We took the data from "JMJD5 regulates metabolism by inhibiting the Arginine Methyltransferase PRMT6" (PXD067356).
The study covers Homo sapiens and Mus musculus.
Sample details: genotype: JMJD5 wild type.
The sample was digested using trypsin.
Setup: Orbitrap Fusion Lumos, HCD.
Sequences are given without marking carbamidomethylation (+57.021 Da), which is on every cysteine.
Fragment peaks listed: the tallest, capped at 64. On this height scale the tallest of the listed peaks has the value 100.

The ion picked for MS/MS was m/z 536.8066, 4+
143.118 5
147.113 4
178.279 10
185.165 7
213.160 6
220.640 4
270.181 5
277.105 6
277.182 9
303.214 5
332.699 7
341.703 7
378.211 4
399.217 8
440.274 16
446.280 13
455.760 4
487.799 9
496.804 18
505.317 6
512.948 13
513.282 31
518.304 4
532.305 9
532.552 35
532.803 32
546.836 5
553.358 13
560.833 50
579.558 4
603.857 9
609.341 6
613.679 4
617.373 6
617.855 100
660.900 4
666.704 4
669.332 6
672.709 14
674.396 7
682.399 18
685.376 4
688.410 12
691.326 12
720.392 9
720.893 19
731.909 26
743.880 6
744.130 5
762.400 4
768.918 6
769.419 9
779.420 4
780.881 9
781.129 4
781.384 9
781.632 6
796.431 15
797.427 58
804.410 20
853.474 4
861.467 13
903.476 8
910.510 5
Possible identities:
1. [Gln->pyro-Glu]-QGRRVVVITQNIDELHRK (99%)
Elemental formula: C92H158N32O27
Calculated monoisotopic mass: 2143.1974 Da
Precursor mass error: -0.1 ppm
Explained intensity: 63%
Backbone bonds with an ion: 10 of 17
Annotated peaks:
- y1, 147.113
- y2, 303.214
- y3, 440.274
- y3^2, 220.640
- y4, 553.358
- y4^2, 277.182
- y5, 682.399
- y5^2, 341.703
- y6, 797.427
- y6^2, 399.217
- y7, 910.510
- y7^2, 455.760
- b8^2, 446.280
- b9^2, 496.804
- b10^2, 560.833
- b11^2, 617.855
- b12^2, 674.396
- b13^2, 731.909
- b14^2, 796.431
- b17^3, 666.704
- y5-18^2, 332.699
- y6-18, 779.420
- b9-18^2, 487.799
- b11-17^2, 609.341
- parent-18^4, 532.305
- parent-17^4, 532.552
- internal VI-28, 185.165
- internal VI, 213.160
- parent-17^4 iso1, 532.803